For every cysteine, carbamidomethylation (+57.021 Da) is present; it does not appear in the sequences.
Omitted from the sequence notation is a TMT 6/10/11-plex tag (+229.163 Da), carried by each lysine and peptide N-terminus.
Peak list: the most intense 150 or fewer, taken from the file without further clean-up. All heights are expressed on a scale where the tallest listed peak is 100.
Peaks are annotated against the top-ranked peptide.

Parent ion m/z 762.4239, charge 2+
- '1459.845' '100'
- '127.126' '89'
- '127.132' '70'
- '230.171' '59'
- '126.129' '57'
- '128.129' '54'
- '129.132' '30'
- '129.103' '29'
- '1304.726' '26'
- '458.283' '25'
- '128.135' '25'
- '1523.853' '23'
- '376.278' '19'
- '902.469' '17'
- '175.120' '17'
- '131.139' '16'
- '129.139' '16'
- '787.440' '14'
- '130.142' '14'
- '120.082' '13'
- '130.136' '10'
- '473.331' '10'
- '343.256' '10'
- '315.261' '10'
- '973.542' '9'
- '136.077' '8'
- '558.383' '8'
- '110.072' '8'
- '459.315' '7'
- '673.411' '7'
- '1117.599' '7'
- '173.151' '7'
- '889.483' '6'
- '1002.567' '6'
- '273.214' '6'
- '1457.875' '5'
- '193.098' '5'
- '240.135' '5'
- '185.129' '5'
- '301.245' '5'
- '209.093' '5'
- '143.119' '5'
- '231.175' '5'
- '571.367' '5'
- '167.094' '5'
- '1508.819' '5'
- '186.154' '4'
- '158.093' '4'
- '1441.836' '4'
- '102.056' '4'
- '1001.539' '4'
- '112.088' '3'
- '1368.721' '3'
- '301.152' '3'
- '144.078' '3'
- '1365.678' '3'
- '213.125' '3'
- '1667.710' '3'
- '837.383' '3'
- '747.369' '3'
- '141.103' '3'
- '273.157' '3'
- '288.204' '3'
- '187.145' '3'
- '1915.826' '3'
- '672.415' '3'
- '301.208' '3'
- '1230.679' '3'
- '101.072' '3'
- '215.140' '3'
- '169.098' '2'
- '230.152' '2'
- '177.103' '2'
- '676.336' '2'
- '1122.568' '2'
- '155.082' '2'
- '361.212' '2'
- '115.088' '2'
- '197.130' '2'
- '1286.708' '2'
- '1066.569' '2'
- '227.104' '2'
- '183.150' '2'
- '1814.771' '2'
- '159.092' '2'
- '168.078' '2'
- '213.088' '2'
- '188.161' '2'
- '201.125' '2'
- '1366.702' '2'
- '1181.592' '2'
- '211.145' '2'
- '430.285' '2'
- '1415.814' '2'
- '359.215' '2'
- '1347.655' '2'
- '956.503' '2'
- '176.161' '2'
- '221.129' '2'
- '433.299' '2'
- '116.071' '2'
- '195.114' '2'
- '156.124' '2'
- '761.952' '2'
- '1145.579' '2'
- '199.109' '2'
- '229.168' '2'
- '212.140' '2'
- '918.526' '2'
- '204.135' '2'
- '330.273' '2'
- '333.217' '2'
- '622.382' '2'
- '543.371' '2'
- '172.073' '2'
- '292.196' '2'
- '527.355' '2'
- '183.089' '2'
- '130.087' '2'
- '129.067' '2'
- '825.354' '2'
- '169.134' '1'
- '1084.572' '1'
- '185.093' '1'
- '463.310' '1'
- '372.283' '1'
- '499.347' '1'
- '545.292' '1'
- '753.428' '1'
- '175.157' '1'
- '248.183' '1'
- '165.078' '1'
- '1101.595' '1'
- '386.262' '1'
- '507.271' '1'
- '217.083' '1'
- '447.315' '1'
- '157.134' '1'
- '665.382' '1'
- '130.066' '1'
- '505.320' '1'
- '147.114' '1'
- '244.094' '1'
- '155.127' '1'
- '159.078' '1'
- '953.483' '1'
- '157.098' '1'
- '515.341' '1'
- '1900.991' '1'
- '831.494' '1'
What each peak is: tag reporter (127.126) | tag reporter (127.132) | intact tag (230.171) | tag reporter (126.129) | tag reporter (128.129) | tag reporter (129.132) | b2 (458.283) | tag reporter (128.135) | p (1523.853) | y1 (376.278) | b6 (902.469) | tag reporter (131.139) | tag reporter (129.139) | b5 (787.440) | tag reporter (130.142) | tag reporter (130.136) | b1 (343.256) | a1 (315.261) | a7 (973.542) | y3-CH4SO (558.383) | y2-CH4SO (459.315) | y4-CH4SO (673.411) | y8-CH4SO (1117.599) | y6-CH4SO (889.483) | y7-CH4SO (1002.567) | intact tag M+1 (231.175) | b3 (571.367) | b7 (1001.539) | b4 (672.415) | y7 (1066.569) | y8 (1181.592) | a2 (430.285) | y3 (622.382) | a3 (543.371) | b8-CH4SO (1084.572) | p-H2O^2 (753.428) | y6 (953.483)
Candidate: IDITDDVM(ox)K (0.99)
Chemical formula: C60[13C]8H116N12[15N]2O22S | Mass error: +0.9 ppm | Share of listed intensity explained: 58% | Organism: Cupriavidus necator | Measured neutral mass: 1522.833 Da | Order not fixed by the main ion series: none

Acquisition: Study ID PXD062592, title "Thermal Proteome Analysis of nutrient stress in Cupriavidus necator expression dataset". The sample material stems from Cupriavidus necator H16. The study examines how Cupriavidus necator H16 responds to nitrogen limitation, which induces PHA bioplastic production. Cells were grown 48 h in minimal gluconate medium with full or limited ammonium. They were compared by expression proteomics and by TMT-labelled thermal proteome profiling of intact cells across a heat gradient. Sample conditions: strain: H16; material: cells. Enzyme: trypsin. The spectra were recorded on Q Exactive. Fragment peaks have been charge-reduced to 1+ wherever their charge could be determined.